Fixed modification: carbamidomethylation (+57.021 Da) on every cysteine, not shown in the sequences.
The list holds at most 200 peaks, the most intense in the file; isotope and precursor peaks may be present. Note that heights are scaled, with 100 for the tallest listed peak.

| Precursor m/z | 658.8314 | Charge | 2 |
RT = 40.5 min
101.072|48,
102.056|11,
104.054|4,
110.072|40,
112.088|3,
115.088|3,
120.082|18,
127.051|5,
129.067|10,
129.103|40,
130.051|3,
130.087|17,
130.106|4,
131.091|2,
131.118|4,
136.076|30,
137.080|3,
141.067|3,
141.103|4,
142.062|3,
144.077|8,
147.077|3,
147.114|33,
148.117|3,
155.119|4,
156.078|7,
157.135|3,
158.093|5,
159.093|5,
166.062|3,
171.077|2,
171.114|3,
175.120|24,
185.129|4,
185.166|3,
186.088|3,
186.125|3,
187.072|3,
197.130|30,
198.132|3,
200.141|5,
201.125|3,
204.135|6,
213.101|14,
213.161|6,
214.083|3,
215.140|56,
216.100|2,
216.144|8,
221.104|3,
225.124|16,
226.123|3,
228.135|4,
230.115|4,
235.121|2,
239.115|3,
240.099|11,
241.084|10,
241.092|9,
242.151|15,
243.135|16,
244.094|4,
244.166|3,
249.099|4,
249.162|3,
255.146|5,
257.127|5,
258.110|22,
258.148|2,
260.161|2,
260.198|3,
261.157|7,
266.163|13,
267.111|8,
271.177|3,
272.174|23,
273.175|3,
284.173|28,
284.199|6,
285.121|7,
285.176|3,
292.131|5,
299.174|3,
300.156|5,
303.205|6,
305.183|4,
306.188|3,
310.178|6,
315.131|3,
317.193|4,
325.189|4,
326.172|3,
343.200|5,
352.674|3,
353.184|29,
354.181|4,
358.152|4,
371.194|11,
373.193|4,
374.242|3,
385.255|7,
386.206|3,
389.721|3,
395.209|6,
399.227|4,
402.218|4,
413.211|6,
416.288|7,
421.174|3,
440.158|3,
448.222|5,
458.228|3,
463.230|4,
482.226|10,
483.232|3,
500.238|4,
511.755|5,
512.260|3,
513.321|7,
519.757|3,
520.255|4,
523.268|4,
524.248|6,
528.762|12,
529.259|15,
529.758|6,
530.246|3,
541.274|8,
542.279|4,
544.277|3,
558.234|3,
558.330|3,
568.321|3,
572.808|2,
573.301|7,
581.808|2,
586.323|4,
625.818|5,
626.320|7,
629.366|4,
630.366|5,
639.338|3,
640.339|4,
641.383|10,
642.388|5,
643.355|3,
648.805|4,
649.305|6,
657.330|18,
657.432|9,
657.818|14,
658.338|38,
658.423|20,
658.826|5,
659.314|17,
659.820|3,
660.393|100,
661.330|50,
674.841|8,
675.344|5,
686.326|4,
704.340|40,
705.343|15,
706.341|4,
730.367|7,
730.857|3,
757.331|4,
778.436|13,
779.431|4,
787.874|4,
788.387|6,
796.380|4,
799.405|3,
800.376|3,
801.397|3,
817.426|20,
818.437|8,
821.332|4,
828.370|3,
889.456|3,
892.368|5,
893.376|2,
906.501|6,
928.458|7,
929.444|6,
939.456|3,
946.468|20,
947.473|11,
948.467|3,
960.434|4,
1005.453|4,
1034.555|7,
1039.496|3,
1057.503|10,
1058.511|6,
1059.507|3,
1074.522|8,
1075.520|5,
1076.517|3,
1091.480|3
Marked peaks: y1 147.114; y2 284.173; y3 413.211; y4 541.274; y5 704.340; y5 2+ 352.674; y6 817.426; y7 946.468; y8 1074.522; b2 243.135; b3 371.194; b4 500.238; y1-H2O 129.103; y1-NH3 130.087; y2-H2O 266.163; y3-H2O 395.209; y4-H2O 523.268; y4-NH3 524.248; y5-H2O 686.326; y6-H2O 799.405; y7-H2O 928.458; y7-NH3 929.444; y8-NH3 1057.503; y8-H2O 2+ 528.762; y8-NH3 2+ 529.259; b2-H2O 225.124; b3-H2O 353.184; b4-H2O 482.226; a1 102.056; a2 215.140; a3 343.200; prec 2+ 658.826; int(QE-CO) 230.115; int(EH-CO) 239.115; int(QE-H2O) 240.099; int(LQ) 242.151; int(EH-H2O) 249.099; int(QE) 258.110; int(EH) 267.111; int(YQ) 292.131; int(YQE) 421.174; int(YQEH) 558.234; imm Q 101.072; imm H 110.072; imm Y 136.076; y1-H2O iso1 130.106; y1-NH3 iso1 131.091; imm Y iso1 137.080; y1 iso1 148.117; a2 iso1 216.144; y2 iso1 285.176; b4-H2O iso1 483.232; y8-NH3 2+ iso1 529.758; y4 iso1 542.279; y5 iso1 705.343; y5 iso2 706.341; y6 iso1 818.437; y7 iso1 947.473; y8-NH3 iso1 1058.511; y8-NH3 iso2 1059.507; y8 iso1 1075.520; y8 iso2 1076.517
Candidate peptides:
* ELQEIYQEHK | almost certain, 99%
Molecular formula: C58H89N15O20
Matched intensity: 46%
Bond coverage: 8 of 9
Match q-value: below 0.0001
Species: Candida albicans
Residues whose order the peaks leave open: E1-L2

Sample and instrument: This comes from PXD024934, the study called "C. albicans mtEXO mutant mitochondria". Sample origin: Candida albicans. Sample conditions: material: isolated mitochondria; extract: FASP trypsin digest. Digested with trypsin. Recorded with HCD fragmentation (instrument: LTQ Orbitrap Elite).